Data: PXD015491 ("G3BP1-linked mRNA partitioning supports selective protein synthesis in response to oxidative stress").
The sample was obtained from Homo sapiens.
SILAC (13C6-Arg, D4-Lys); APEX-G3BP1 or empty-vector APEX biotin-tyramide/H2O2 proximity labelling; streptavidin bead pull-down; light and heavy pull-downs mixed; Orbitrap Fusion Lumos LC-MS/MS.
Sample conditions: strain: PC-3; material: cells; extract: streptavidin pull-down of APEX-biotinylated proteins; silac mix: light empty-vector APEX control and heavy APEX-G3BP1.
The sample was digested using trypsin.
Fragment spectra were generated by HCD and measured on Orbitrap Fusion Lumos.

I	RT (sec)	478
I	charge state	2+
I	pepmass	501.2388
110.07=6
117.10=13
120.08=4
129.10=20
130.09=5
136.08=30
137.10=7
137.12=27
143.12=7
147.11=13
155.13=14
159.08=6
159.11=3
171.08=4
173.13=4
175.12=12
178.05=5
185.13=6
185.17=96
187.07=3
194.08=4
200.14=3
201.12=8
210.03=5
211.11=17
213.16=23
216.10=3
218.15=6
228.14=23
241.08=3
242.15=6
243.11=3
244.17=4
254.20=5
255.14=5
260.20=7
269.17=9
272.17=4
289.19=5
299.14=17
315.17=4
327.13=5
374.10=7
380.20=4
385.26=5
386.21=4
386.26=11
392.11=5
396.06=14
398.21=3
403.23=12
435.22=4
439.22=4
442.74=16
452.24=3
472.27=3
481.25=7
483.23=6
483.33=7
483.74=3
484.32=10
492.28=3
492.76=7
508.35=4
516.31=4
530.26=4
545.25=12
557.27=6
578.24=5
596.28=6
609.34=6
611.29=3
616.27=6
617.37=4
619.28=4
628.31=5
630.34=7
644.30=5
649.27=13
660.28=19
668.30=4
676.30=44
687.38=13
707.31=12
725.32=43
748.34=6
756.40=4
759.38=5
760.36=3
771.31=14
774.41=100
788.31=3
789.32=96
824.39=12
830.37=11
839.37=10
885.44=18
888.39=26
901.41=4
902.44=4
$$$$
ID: LVEDM[Oxidation]ENK[Label:13C(6)15N(2)]
Probability: 0.99
PTMs: oxidation on M5 and a heavy SILAC label on K8
Calculated monoisotopic mass: 1000.4627 Da
Share of listed intensity explained: 38%
Backbone bonds with an ion: 7 of 7
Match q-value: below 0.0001
From protein: F-actin-capping protein subunit beta (CAPZB, P47756)
Measured neutral mass: 1000.463 Da
Residues whose order the peaks leave open: none
Peak identities: 137.12 [y1-H2O], 155.13 [y1], 185.17 [a2], 213.16 [b2], 269.17 [y2], 374.10 [internal EDM[Oxidation]-H2O], 380.20 [y3-H2O], 392.11 [internal EDM[Oxidation]], 398.21 [y3], 439.22 [b4-H2O], 481.25 [y4-CH4SO], 545.25 [y4], 596.28 [y5-CH4SO], 660.28 [y5], 725.32 [y6-CH4SO], 771.31 [y6-H2O], 789.32 [y6], 824.39 [y7-CH4SO], 888.39 [y7]